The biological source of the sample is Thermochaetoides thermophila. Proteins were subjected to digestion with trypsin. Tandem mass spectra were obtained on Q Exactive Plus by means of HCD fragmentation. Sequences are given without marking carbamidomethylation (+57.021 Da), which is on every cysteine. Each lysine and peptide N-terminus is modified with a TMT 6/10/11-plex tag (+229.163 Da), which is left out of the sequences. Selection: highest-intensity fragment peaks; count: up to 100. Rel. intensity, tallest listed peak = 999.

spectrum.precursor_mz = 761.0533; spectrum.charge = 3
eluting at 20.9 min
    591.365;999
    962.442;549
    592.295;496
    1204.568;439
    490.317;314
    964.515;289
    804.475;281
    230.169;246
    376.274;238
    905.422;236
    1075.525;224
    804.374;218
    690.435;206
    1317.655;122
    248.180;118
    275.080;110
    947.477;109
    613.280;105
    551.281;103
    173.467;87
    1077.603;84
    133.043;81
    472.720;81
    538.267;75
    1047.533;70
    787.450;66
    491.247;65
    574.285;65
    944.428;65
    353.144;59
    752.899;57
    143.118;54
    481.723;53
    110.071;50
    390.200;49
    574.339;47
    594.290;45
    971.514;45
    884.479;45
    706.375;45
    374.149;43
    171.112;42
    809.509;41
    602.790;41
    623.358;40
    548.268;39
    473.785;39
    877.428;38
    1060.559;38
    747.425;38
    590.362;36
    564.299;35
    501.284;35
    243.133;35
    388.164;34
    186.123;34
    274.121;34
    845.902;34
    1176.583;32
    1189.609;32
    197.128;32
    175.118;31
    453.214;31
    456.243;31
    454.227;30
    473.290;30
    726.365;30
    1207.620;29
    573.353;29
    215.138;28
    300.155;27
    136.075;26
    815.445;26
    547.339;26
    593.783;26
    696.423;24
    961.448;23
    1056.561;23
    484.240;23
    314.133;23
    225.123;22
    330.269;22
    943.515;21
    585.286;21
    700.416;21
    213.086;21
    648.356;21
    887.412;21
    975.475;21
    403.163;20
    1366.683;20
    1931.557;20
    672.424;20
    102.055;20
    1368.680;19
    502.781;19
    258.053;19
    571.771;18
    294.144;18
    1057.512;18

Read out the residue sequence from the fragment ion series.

The neutral mass calculated from the precursor m/z 761.0533 and charge 3+ is 2280.138 Da.

The y-ion series, read from the C-terminus, with a start of 19.018 (water plus a proton):
y1 376.274: +357.256 = K(+229.16)
y2 490.317: +114.043 = N
y3 591.365: +101.048 = T
y4 690.435: +99.070 = V
y5 804.475: +114.040 = N
y6 964.515: +160.040 = C(+57.02)
Going from the last y ion to the whole peptide (MH+): 1316.63 = an unassigned stretch

b series read N-terminus first; origin at a proton (1.007):
b1 390.200: +389.193 = C(+57.02) with the terminal +229.16
b2 491.247: +101.047 = T
b3 592.295: +101.048 = T
b5 804.374: +212.079 = a gap that fits D + P (order open)
b6 905.422: +101.048 = T
b7 962.442: +57.020 = G
b8 1075.525: +113.083 = L/I
b9 1204.568: +129.043 = E
b10 1317.655: +113.087 = L/I

Putting the steps together: CTT[212.079]TGLELCNVTNK. This is not a full sequence. I and L are not distinguished.

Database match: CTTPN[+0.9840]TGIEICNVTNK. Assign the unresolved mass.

Gap 212.079 -> PN[+0.9840] (212.080)
Total: 2280.150 Da calculated, 2280.138 Da from the precursor.

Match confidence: confident, 98%
Peak identities: 102.06 -> Imm-E | 133.04 -> Imm-C(cam) | 143.12 -> GI-CO internal | 171.11 -> GI internal | 213.09 -> PN[+0.9840] internal | 215.14 -> IE-CO internal | 225.12 -> IE-H2O internal | 230.17 -> cleaved tag | 243.13 -> IE internal | 274.12 -> IC internal | 275.08 -> CN internal | 300.16 -> TTP internal | 314.13 -> TPN[+0.9840] internal | 374.15 -> CNV internal | 376.27 -> y1 | 388.16 -> ICN internal | 390.20 -> b1 | 403.16 -> EIC internal | 473.29 -> y2-NH3 | 484.24 -> PN[+0.9840]TGI internal | 490.32 -> y2 | 491.25 -> b2 | 564.30 -> a3 | 573.35 -> y3-H2O | 574.29 -> b3-H2O | 574.34 -> y3-NH3 | 591.37 -> y3 | 592.30 -> b3 | 613.28 -> PN[+0.9840]TGIE internal | 672.42 -> y4-H2O | 690.44 -> y4 | 787.45 -> y5-NH3 | 804.37 -> b5 | 804.48 -> y5 | 877.43 -> a6 | 887.41 -> b6-H2O | 905.42 -> b6 | 944.43 -> b7-H2O | 947.48 -> y6-NH3 | 962.44 -> b7 | 964.52 -> y6 | 1047.53 -> a8 | 1057.51 -> b8-H2O | 1060.56 -> y7-NH3 | 1075.53 -> b8 | 1189.61 -> y8-NH3 | 1204.57 -> b9 | 1317.66 -> b10